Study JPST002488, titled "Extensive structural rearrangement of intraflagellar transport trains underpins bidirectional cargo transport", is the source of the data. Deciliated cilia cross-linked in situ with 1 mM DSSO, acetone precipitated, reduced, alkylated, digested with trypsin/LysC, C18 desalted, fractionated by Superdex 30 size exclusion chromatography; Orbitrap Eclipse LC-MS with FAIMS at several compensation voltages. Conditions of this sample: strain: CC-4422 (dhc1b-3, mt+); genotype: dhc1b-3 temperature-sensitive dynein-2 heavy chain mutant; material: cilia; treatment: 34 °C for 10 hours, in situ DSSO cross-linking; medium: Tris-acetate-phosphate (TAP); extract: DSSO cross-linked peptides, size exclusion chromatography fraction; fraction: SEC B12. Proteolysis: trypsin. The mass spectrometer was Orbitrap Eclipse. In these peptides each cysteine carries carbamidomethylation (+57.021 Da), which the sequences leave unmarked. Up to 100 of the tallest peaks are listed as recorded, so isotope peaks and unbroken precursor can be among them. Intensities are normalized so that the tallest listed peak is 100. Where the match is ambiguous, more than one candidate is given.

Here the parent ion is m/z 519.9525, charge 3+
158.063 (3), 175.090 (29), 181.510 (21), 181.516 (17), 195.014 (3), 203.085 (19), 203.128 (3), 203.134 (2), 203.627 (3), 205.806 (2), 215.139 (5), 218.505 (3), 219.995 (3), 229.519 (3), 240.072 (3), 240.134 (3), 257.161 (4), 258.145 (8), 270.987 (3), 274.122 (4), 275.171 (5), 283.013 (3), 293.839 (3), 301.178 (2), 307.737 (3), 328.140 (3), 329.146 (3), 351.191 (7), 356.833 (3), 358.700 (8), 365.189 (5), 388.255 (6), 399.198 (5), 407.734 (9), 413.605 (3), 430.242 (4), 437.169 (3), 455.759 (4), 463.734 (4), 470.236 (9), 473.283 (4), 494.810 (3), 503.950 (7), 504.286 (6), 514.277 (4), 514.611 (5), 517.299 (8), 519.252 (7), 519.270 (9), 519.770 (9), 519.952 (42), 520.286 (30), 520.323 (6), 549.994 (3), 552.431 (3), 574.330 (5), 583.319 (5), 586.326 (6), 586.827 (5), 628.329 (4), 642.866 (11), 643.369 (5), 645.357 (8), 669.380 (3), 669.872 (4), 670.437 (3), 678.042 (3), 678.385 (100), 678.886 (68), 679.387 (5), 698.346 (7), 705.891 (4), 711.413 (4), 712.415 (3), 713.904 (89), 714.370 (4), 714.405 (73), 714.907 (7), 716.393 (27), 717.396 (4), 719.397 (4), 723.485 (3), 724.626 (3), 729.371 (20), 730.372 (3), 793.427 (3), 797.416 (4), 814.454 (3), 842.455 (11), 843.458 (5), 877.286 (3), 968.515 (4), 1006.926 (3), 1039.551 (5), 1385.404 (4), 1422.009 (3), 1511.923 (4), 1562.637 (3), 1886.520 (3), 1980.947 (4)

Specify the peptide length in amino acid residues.
Its length is 14 residues.

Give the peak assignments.
mz,ion
275.171,y2 +QK
388.255,y3 +I
517.299,y4 +E
645.357,y5 +Q
716.393,y6 +A
358.700,y6++
586.326,y10++
642.866,y11++ +I
678.385,y12++ +A
713.904,y13++ +A
203.085,b2 +MA
274.122,b3 +A
729.371,b7
365.189,b7++
842.455,b8 +I
257.161,y2-H2O
258.145,y2-NH3
628.329,y5-NH3
669.380,y12-H2O++
669.872,y12-NH3++
175.090,a2
814.454,a8
514.277,parent-NH3+++
519.952,parent+++
329.146,internal-AQE
514.611,parent-NH3+++ isotope
520.286,parent+++ isotope
586.827,y10++ isotope
643.369,y11++ isotope
678.886,y12++ isotope
679.387,y12++ 2nd isotope
714.405,y13++ isotope
714.907,y13++ 2nd isotope
717.396,y6 isotope
730.372,b7 isotope
843.458,b8 isotope

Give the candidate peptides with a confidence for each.
MAAIRDAIAQEIQK (confident, 99%)

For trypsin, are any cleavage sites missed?
Uncut after R5; total 1.

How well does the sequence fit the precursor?
The theoretical value, m/z 519.9521, yields a relative error of +0.8 ppm.